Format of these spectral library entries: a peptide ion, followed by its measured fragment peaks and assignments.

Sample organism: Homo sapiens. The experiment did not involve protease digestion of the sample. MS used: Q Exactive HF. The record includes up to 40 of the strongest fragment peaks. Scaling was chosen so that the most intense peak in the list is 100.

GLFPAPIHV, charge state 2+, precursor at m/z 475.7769
70.066 : 12 "immonium P"
72.082 : 16 "immonium V"
74.097 : 3
83.691 : 3
83.697 : 4
83.705 : 4
86.097 : 15 "immonium L/I"
87.045 : 2
88.076 : 2
90.056 : 3
100.113 : 2
110.072 : 8 "immonium H"
118.087 : 2 "y1"
120.081 : 100 "immonium F"
130.752 : 2
130.765 : 2
130.777 : 6
130.787 : 2
133.086 : 2
141.103 : 5 "internal PA-CO"
143.118 : 16 "a2"
169.098 : 7 "internal PA"
171.113 : 10 "b2"
177.113 : 4
183.150 : 2
208.895 : 3
217.134 : 2
255.146 : 22 "y2"
266.151 : 3 "internal PAP"
273.161 : 3
326.233 : 2
348.203 : 4 "internal PIH"
379.235 : 3 "internal PAPI"
465.284 : 26 "y4"
465.320 : 2
488.300 : 3
516.294 : 8 "internal PAPIH"
523.129 : 2
536.322 : 8 "y5"
633.374 : 34 "y6"
Conf.: 0.99

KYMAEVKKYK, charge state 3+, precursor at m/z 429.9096
98.985 : 78
101.108 : 4 "a1"
102.056 : 8 "immonium E"
105.171 : 4
110.072 : 6
129.102 : 100 "y1-H2O"
130.086 : 8 "y1-NH3"
130.775 : 6
130.786 : 20
130.802 : 6
136.075 : 19 "immonium Y"
147.113 : 10 "y1"
201.124 : 5
203.085 : 5
208.953 : 41
210.950 : 20
219.113 : 12
241.216 : 5
247.144 : 7
257.198 : 4
267.116 : 16
275.140 : 4 "b2-NH3"
292.166 : 5 "b2"
295.111 : 4
310.177 : 9 "y2"
318.922 : 6
320.920 : 10
359.028 : 9
360.029 : 33
412.234 : 14
438.272 : 5 "y3"
518.257 : 7
523.157 : 7
566.366 : 9 "y4"
580.312 : 4 "y9 2+"
631.340 : 6
850.454 : 6 "b7"
865.514 : 21 "y7"
1013.147 : 5
1333.805 : 6
Conf.: 0.99

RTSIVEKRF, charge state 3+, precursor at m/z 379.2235
83.667 : 4
83.679 : 5
83.686 : 18
84.045 : 11 "immonium E-H2O"
84.081 : 11 "immonium K-NH3"
86.097 : 87 "immonium L/I"
95.086 : 4
97.065 : 5
100.113 : 13
102.055 : 17 "immonium E"
111.045 : 4
120.081 : 21 "immonium F"
129.102 : 13
130.747 : 7
130.760 : 16
130.771 : 8
136.076 : 14
171.066 : 4
193.084 : 5
203.121 : 4
209.765 : 6
219.136 : 8
322.188 : 8 "y2"
327.179 : 7 "b3-H2O"
343.118 : 4
345.189 : 45 "b3"
361.128 : 5
428.262 : 5
430.277 : 29 "a4"
432.256 : 9
450.283 : 47 "y3"
458.272 : 100 "b4"
529.348 : 6 "a5"
531.325 : 5
557.343 : 16 "b5"
561.315 : 8 "y4-H2O"
579.326 : 89 "y4"
678.396 : 40 "y5"
902.224 : 5
1021.260 : 6
Conf.: 0.99

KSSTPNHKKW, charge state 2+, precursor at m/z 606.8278
84.045 : 4
84.081 : 86 "immonium K-NH3"
101.108 : 8 "a1"
110.072 : 12 "immonium H"
113.072 : 3
115.087 : 4
129.102 : 100
130.724 : 4
130.737 : 4
130.748 : 17
130.762 : 7
159.092 : 4 "immonium W"
171.114 : 4
188.071 : 5
198.123 : 4 "b2-H2O"
205.098 : 3 "y1"
208.715 : 7
216.134 : 5 "b2"
221.303 : 3
232.443 : 3
257.195 : 4 "internal KK"
266.161 : 5 "internal HK"
293.242 : 3
316.166 : 4 "y2-NH3"
333.192 : 28 "y2"
386.202 : 3 "b4-H2O"
404.213 : 3 "b4"
460.231 : 4
461.286 : 8 "y3"
477.257 : 7 "internal PNHK"
504.780 : 4 "b9 2+"
522.993 : 5
579.480 : 4
612.552 : 3
690.080 : 3
752.367 : 21 "b7"
809.442 : 18 "y6"
880.461 : 43 "b8"
997.518 : 9 "y8"
1084.549 : 19 "y9"
Conf.: 0.99

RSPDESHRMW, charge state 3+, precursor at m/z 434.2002
98.985 : 100
100.113 : 5
102.056 : 29 "immonium E"
129.103 : 19
130.050 : 4
130.744 : 6
130.755 : 13
130.770 : 8
136.076 : 7
149.024 : 6
157.109 : 5
159.092 : 19 "immonium W"
188.071 : 14
205.098 : 7 "y1"
208.954 : 17
210.951 : 42
212.947 : 11
216.042 : 17
219.136 : 18
244.140 : 6 "b2"
320.921 : 5
322.916 : 11
324.914 : 5
329.126 : 9
381.154 : 5
407.033 : 5
407.203 : 8
416.172 : 4
416.204 : 4
456.221 : 34 "b4"
472.241 : 5
476.226 : 6
492.238 : 10 "y3"
494.236 : 5
585.266 : 14 "b5"
629.300 : 16 "y4"
716.330 : 12 "y5"
867.432 : 40
1053.911 : 5
1114.524 : 6
Conf.: 0.99

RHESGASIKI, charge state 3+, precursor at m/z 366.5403
83.666 : 4
83.680 : 14
83.687 : 11
84.082 : 34 "immonium K-NH3"
86.097 : 100 "immonium L/I"
89.060 : 4
102.056 : 11 "immonium E"
103.039 : 9
120.081 : 4
129.103 : 88
130.713 : 4
130.720 : 4
130.726 : 5
130.735 : 6
130.749 : 21
130.759 : 10
130.774 : 5
132.102 : 12 "y1"
133.086 : 4
137.359 : 4
157.134 : 11
182.081 : 4
185.129 : 6
201.124 : 5
209.084 : 7
242.188 : 3 "y2-H2O"
260.197 : 8 "y2"
294.167 : 13 "b2"
379.232 : 3
411.168 : 3
423.211 : 7 "b3"
460.312 : 4 "y4"
522.990 : 8
588.372 : 5 "y6"
638.300 : 5 "b6"
707.323 : 12 "b7-H2O"
716.129 : 5
725.332 : 21 "b7"
810.416 : 7
834.225 : 6
Conf.: 0.99